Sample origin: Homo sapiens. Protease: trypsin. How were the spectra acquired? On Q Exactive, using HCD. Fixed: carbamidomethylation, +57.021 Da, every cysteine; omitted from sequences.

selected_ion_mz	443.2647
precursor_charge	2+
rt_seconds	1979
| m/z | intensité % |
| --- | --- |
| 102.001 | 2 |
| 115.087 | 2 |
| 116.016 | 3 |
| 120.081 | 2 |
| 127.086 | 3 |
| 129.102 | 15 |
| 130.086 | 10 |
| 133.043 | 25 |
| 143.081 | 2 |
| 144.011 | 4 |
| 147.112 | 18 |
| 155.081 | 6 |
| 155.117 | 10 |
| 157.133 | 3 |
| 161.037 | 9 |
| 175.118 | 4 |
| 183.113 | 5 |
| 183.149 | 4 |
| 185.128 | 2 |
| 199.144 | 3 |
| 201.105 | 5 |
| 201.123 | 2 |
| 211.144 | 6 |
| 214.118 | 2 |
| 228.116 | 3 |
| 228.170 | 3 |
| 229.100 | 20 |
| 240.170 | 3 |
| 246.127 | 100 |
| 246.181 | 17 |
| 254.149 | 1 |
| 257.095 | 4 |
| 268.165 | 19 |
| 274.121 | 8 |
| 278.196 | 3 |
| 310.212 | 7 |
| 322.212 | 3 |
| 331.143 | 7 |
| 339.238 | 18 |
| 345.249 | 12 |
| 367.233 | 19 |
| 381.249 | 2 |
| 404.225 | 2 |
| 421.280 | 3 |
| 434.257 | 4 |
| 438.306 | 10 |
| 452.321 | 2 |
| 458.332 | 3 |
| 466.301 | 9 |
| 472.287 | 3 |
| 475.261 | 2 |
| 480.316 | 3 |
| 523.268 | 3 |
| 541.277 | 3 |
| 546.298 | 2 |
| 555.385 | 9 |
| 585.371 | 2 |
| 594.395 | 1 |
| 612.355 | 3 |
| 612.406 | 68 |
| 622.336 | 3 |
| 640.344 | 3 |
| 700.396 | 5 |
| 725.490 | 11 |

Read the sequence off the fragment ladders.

The precursor is at m/z 443.2647, its charge is 2+, and its neutral mass is 884.515 Da.

y-ion ladder, read starting at the C-terminus, from H2O plus a proton (19.018):
y1 147.112: +128.094 = K
y2 246.181: +99.069 = V
y3 345.249: +99.068 = V
y4 458.332: +113.083 = L/I
y5 555.385: +97.053 = P
y6 612.406: +57.021 = G
y7 725.490: +113.084 = L/I
Subtracting the last y ion from MH+: 160.03 = C(+57.02)

Start at 1.007 (a proton) and follow the b series from the N-terminus:
b2 274.121: +273.114 = maybe C(+57.02) + L/I, or S + W; order not shown
b3 331.143: +57.022 = G
b5 541.277: +210.134 = maybe L/I + P; order not shown
b6 640.344: +99.067 = V
Taking water and the last b ion from MH+ leaves 227.17 = maybe K + V; order not shown

Result: CLGPLVVK, 884.515 Da (calculated). The ladders do not distinguish L from I.

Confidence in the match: 99%
Labelled peaks: 127.086: int. GP-CO, 129.102: y1-H2O, 130.086: y1-NH3, 133.043: a1, 147.112: y1, 155.081: int. GP, 183.149: int. PL-CO, 199.144: int. VV, 211.144: int. PL, 228.170: y2-H2O, 246.127: a2, 246.181: y2, 268.165: int. LGP, 274.121: b2, 278.196: y5^2+, 310.212: int. PLV, 331.143: b3, 345.249: y3, 367.233: int. GPLV, 381.249: int. LGPL, 434.257: precursor-H2O^2+, 458.332: y4, 523.268: b5-H2O, 541.277: b5, 555.385: y5, 612.355: a6, 612.406: y6, 622.336: b6-H2O, 640.344: b6, 725.490: y7